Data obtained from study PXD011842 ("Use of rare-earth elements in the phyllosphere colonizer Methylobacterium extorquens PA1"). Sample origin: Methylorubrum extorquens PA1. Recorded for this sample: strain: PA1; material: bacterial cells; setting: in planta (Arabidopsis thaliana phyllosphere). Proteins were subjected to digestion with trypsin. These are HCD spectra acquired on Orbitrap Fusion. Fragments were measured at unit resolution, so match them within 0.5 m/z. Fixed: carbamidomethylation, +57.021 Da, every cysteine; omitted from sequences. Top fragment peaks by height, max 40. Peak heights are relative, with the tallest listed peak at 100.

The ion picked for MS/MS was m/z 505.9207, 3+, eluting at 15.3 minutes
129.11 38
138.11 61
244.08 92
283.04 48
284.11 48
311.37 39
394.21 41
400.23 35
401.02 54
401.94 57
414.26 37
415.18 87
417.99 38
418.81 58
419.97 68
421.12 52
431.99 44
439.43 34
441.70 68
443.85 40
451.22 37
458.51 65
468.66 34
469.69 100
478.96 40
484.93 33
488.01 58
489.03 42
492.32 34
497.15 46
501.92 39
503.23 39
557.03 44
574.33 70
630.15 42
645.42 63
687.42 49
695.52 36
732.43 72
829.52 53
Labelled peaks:
  129.11 y1-H2O+
  244.08 y2+
  415.18 y9++
  503.23 y5+
  557.03 y12++
  574.33 y6+
  645.42 y7+
  687.42 b7+
  732.43 y8+
  829.52 y9+
Possible peptides:
#1 AM[Oxidation]GKPGEPSAAASTPK [confident]
Modifications: oxidation on M2
Theoretical neutral mass: 1514.7399 Da
Error: +0.2 ppm
Matched intensity: 30%
Cleavages seen: 7 of 15
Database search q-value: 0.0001
Neutral mass: 1514.740 Da
Residues the ladder does not order: A1-K4, P5-E7, A12-T14, P15-K16